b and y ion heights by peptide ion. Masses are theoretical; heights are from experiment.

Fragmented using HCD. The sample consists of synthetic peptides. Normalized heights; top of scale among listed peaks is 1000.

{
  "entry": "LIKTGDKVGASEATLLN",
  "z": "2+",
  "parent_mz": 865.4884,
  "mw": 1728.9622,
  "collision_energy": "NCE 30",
  "data": [[133.061, 320, "y1+"], [227.175, 530, "b2+"], [246.145, 650, "y2+"], [355.270, 140, "b3+"], [359.229, 90, "y3+"], [456.318, 150, "b4+"], [628.366, 190, "b6+"], [635.854, 290, "b13++"], [686.378, 1000, "b14++"], [742.920, 740, "b15++"], [756.461, 190, "b7+"], [799.462, 340, "b16++"], [855.530, 170, "b8+"], [983.588, 200, "b10+"], [1270.700, 150, "b13+"], [1371.748, 260, "b14+"], [1375.706, 130, "y14+"], [1484.832, 140, "b15+"], [1503.801, 100, "y15+"]]
}

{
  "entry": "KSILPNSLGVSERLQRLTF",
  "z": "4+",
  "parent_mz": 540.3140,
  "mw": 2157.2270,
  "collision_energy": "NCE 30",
  "data": [[329.218, 20, "b3+"], [370.719, 50, "b7++"], [442.302, 130, "b4+"], [531.806, 20, "y8++"], [536.319, 20, "y4+"], [539.355, 20, "b5+"], [572.985, 20, "y15+++"], [575.322, 160, "y9++"], [624.857, 80, "y10++"], [653.367, 1000, "y11++"], [709.909, 110, "y12++"], [740.430, 120, "b7+"], [753.425, 70, "y13++"], [810.447, 20, "y14++"], [910.536, 20, "b9+"]]
}

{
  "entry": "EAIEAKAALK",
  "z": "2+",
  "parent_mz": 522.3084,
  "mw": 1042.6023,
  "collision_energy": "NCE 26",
  "data": [[147.113, 333, "y1+"], [201.087, 500, "b2+"], [314.171, 167, "b3+"], [402.271, 167, "y4+"], [422.269, 833, "y8++"], [457.787, 333, "y9++"], [530.366, 167, "y5+"], [601.403, 583, "y6+"], [730.446, 1000, "y7+"], [784.420, 83, "b8+"], [843.530, 417, "y8+"], [897.504, 167, "b9+"]]
}

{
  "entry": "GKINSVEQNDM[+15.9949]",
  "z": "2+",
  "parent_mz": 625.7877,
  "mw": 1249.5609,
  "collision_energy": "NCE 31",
  "data": [[166.053, 1000, "y1+"], [186.124, 333, "b2+"], [281.080, 745, "y2+"], [299.208, 157, "b3+"], [395.123, 451, "y3+"], [413.251, 177, "b4+"], [500.283, 78, "b5+"], [523.182, 235, "y4+"], [543.265, 118, "b10++"], [599.351, 431, "b6+"], [652.224, 157, "y5+"], [728.394, 314, "b7+"], [751.293, 59, "y6+"], [856.452, 196, "b8+"], [970.495, 216, "b9+"], [1085.522, 353, "b10+"]]
}